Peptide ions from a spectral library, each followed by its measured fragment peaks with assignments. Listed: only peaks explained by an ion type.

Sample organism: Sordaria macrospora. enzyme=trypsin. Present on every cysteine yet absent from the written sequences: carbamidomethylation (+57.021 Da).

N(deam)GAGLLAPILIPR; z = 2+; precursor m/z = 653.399
> 1062.701;130 y10
> 1005.679;100 y9
> 892.603;822 y8
> 779.513;731 y7
> 708.477;999 y6
> 611.421;19 y5
> 598.314;38 b7
> 580.306;41 b7-H2O
> 527.286;49 b6
> 509.271;52 b6-H2O
> 499.287;57 a6
> 498.339;18 y4
> 437.310;31 int PILI
> 414.197;188 b5
> 396.184;40 b5-H2O
> 395.264;26 int LLAP
> 386.203;244 a5
> 385.256;47 y3
> 355.233;24 int AGLL
> 354.740;16 y6^2+
> 324.228;42 int PIL
> 301.114;126 b4
> 284.197;33 int GLL
> 283.104;16 b4-H2O
> 273.119;53 a4
> 272.171;150 y2
> 255.144;20 y2-NH3
> 244.092;30 b3
> 242.150;47 int AGL
> 211.143;11 int PI
> 175.119;21 y1
> 173.056;64 b2
> 171.113;18 int GL
> 169.097;31 int AP
> 145.061;26 a2
> 143.117;11 int GL-CO
> 141.102;10 int AP-CO
> 129.066;11 int GA
Match probability: 99%

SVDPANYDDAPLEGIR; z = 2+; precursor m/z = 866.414
> 1545.724;105 y14
> 1430.694;377 y13
> 1333.637;278 y12
> 1316.606;28 y12-NH3
> 1262.599;781 y11
> 1245.576;96 y11-NH3
> 1244.584;17 y11-H2O
> 1148.563;830 y10
> 985.495;999 y9
> 967.484;21 y9-H2O
> 870.469;502 y8
> 773.363;35 y14^2+
> 764.851;53 y14-NH3^2+
> 755.440;716 y7
> 715.849;523 y13^2+
> 707.341;67 y13-NH3^2+
> 706.842;15 y13-H2O^2+
> 684.404;738 y6
> 676.258;94 int PANYDD
> 667.382;13 y6-NH3
> 587.350;34 y5
> 584.269;46 b6
> 567.242;99 b6-NH3
> 561.230;195 int PANYD
> 474.266;87 y4
> 470.223;51 b5
> 452.215;17 b5-H2O
> 446.205;78 int PANY
> 399.188;31 b4
> 398.167;113 int DPAN
> 345.224;226 y3
> 302.135;140 b3
> 284.124;146 b3-H2O
> 283.140;245 int PAN
> 278.114;17 int NY
> 250.120;35 int NY-CO
> 213.087;82 int DP
> 187.107;140 b2
> 185.092;66 int DP-CO
> 175.119;115 y1
> 169.097;161 b2-H2O
> 159.113;270 a2
Match probability: 99%

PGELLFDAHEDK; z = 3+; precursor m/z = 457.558
> 1087.537;81 y9
> 974.459;361 y8
> 956.438;52 y8-H2O
> 861.375;840 y7
> 843.370;101 y7-H2O
> 772.384;94 b7
> 754.377;16 b7-H2O
> 714.303;551 y6
> 697.279;22 y6-NH3
> 696.292;58 y6-H2O
> 599.278;341 y5
> 581.271;32 y5-H2O
> 544.274;30 y9^2+
> 528.239;343 y4
> 510.295;271 b5
> 492.282;23 b5-H2O
> 487.734;59 y8^2+
> 482.297;230 a5
> 453.171;186 int DAHE
> 431.189;72 y7^2+
> 413.237;19 int GELL
> 397.208;698 b4
> 391.182;129 y3
> 382.133;91 int HED
> 379.198;51 b4-H2O
> 376.186;20 int LFD
> 373.172;182 y3-H2O
> 369.213;190 a4
> 364.123;42 int HED-H2O
> 357.659;21 y6^2+
> 338.145;92 int AHE
> 324.129;90 int DAH
> 300.153;417 int GEL
> 284.124;633 b3
> 267.109;135 int HE
> 264.624;180 y4^2+
> 263.104;85 int FD
> 262.140;153 y2
> 261.158;20 int LF
> 256.129;57 a3
> 243.134;114 int EL
> 233.165;64 int LF-CO
> 227.176;70 int LL
> 215.139;113 int EL-CO
> 209.104;122 int AH
> 199.180;136 int LL-CO
> 187.071;258 int GE
> 159.076;92 int GE-CO
> 155.081;326 b2
> 147.113;182 y1
> 130.086;144 y1-NH3
> 129.102;206 y1-H2O
> 127.087;106 a2
> 120.081;999 imm F
> 110.071;310 imm H
> 102.055;47 imm E
> 101.107;16 imm K
Match probability: 99%

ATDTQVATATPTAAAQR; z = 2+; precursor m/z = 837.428
> 1285.683;78 y13
> 1157.628;423 y12
> 1141.529;12 b12-NH3
> 1139.619;52 y12-H2O
> 1058.557;999 y11
> 1040.544;107 y11-H2O
> 987.521;540 y10
> 969.508;35 y10-H2O
> 886.473;358 y9
> 868.456;18 y9-H2O
> 841.399;29 b9-H2O
> 815.437;363 y8
> 798.404;13 y8-NH3
> 788.376;18 b8
> 770.366;45 b8-H2O
> 714.388;448 y7
> 687.325;42 b7
> 669.319;49 b7-H2O
> 634.342;22 y13-H2O^2+
> 617.330;11 y6
> 616.292;81 b6
> 599.265;38 b6-NH3
> 598.283;75 b6-H2O
> 517.224;92 b5
> 516.288;15 y5
> 500.200;12 b5-NH3
> 499.213;71 b5-H2O
> 445.250;35 y4
> 444.207;33 int DTQV
> 400.220;21 int TQVA
> 389.166;79 b4
> 374.215;35 y3
> 371.155;54 b4-H2O
> 345.140;50 int DTQ
> 329.181;31 int TQV
> 327.129;34 int DTQ-H2O
> 318.128;16 int TDT
> 303.177;14 y2
> 300.118;16 int TDT-H2O
> 288.118;23 b3
> 270.108;35 b3-H2O
> 230.113;63 int TQ
> 228.133;23 int QV
> 217.082;57 int TD
> 212.103;15 int TQ-H2O
> 199.071;11 int TD-H2O
> 175.119;29 y1
> 173.092;33 b2
> 155.081;15 b2-H2O
Match probability: 99%